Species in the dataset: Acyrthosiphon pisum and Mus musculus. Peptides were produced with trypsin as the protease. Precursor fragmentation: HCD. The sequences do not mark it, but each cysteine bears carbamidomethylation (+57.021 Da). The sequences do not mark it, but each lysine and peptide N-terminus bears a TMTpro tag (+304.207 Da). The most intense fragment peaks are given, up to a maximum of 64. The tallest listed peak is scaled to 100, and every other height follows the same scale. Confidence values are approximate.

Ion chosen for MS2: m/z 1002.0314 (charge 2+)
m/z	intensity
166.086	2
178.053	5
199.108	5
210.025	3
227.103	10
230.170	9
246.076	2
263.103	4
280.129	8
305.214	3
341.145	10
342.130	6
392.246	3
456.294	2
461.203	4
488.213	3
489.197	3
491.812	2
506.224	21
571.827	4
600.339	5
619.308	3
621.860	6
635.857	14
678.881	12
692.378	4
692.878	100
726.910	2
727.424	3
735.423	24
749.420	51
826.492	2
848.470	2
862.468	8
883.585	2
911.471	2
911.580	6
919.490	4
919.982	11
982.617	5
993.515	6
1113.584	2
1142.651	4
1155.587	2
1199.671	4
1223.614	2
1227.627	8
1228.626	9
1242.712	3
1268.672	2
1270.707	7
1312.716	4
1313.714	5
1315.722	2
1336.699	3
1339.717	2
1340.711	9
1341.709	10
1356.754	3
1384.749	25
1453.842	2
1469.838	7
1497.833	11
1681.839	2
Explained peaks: 166.09 is y1; 280.13 is y2; 506.22 is y4; 619.31 is y5; 392.25 is b1; 911.58 is b3; 982.62 is b4; 1142.65 is b5; 1199.67 is b6; 600.34 is b6²⁺; 1270.71 is b7; 635.86 is b7²⁺; 1384.75 is b8; 692.88 is b8²⁺; 1497.83 is b9; 749.42 is b9²⁺; 862.47 is b11²⁺; 919.49 is b12²⁺; 263.10 is y2-NH3; 488.21 is y4-H2O; 489.20 is y4-NH3; 883.59 is a3; 1242.71 is a7; 1356.75 is a8; 1469.84 is a9; 993.52 is parent-NH3²⁺; 199.11 is int. PE-CO; 227.10 is int. PE; 341.15 is int. PEN; 305.21 is intact tag
Interpretation: SSKACGANLPENF
Match probability: 99%
Alternatives: n/a
Modifications: only the fixed ones
Formula: C74[13C]14H141N19[15N]4O27S
Monoisotopic mass: 2002.0439 Da
Cleavages seen: 10 of 12
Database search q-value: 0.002
Taxon: Mus musculus
Stretches of unproven order: S2-K3, P10-E11